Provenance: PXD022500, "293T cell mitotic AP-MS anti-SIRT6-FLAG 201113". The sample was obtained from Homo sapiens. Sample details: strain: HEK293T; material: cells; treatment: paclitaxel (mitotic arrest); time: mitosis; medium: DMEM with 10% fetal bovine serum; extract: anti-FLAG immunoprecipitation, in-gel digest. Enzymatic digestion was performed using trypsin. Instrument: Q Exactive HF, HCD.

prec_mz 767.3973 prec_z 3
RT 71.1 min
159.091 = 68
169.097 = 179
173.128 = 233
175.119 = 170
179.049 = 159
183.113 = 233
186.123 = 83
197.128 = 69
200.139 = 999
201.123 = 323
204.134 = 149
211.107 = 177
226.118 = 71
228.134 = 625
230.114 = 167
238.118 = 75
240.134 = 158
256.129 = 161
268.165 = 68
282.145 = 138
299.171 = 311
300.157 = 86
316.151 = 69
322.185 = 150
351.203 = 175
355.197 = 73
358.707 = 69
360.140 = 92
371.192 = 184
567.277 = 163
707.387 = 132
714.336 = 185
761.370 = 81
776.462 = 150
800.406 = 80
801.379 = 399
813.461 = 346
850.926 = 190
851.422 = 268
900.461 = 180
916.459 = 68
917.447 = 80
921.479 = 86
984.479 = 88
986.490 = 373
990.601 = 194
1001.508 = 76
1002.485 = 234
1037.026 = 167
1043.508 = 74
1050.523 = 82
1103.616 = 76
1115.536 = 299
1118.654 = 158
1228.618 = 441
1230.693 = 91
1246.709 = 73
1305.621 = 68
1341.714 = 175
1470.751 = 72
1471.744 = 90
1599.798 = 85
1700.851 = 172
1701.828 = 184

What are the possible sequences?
{"NLATTVTEEILEK[+57.0215]SFSEFGK": "85%"}

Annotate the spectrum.
200.139,a2+
228.134,b2+
1228.618,y10+
801.379,y7+
986.490,y8+
201.123,TV internal
299.171,b3+
1115.536,y9+
851.422,y14++ isotope
173.128,TV-CO internal
183.113,TV-H2O internal
850.926,y14++
900.461,y15++
211.107,b2-NH3+
1341.714,y11+
351.203,y3+
1700.851,y14+
1037.026,y18++
567.277,y5+
204.134,y2+
282.145,b3-NH3+
360.140,TEE internal
1471.744,y12+ isotope
1599.798,y13+
186.123,y2-H2O+
800.406,y13++
1001.508,y17++
1470.751,y12+

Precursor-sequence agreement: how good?
Compared with the calculated m/z (767.3934), the error amounts to +5.1 ppm.

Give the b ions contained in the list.
b2 and b3.

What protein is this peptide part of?
Heterogeneous nuclear ribonucleoprotein R (HNRNPR, O43390), residues 347 to 366.

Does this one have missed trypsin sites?
It has none.